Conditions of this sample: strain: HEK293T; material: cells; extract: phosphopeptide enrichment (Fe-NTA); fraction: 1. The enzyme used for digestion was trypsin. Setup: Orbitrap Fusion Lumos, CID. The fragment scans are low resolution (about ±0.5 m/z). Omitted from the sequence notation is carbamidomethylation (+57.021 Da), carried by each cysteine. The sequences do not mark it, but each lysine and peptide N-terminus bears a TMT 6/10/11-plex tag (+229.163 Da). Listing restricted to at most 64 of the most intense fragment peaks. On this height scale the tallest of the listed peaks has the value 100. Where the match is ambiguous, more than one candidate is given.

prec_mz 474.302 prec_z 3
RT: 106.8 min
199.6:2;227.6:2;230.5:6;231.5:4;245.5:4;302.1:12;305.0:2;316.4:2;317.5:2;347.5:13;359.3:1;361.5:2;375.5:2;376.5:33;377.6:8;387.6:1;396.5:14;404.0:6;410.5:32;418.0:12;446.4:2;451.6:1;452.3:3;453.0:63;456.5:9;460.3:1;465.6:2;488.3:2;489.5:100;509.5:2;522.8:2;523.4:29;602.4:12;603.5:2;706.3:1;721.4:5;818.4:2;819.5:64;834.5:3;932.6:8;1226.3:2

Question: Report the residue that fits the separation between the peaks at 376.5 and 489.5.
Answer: The match is leucine or isoleucine (L/I): gap 113.0, residue mass 113.1.

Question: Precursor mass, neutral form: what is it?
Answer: A neutral mass of 1419.884 Da follows from (m/z − 1.00728) × 3.

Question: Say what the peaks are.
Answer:
376.5  y1+
489.5  y2+
245.5  y2++
602.4  y3+
302.1  y3++
819.5  b5+
410.5  b5++
932.6  b6+
523.4  b7++
721.4  b5-H3PO4+
361.5  b5-H3PO4++
834.5  b6-H3PO4+
418.0  b6-H3PO4++
377.6  y1+ isotope
603.5  y3+ isotope

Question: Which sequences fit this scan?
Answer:
1) VLS[Phospho]PLIIK (high, 98%)

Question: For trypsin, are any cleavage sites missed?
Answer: Count: 0.

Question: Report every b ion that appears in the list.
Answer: b5, b6 and b7.

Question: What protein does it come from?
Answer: E3 ubiquitin-protein ligase RNF169 (RNF169, Q8NCN4), residues 401 to 408.

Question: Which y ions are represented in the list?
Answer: y1, y2 and y3.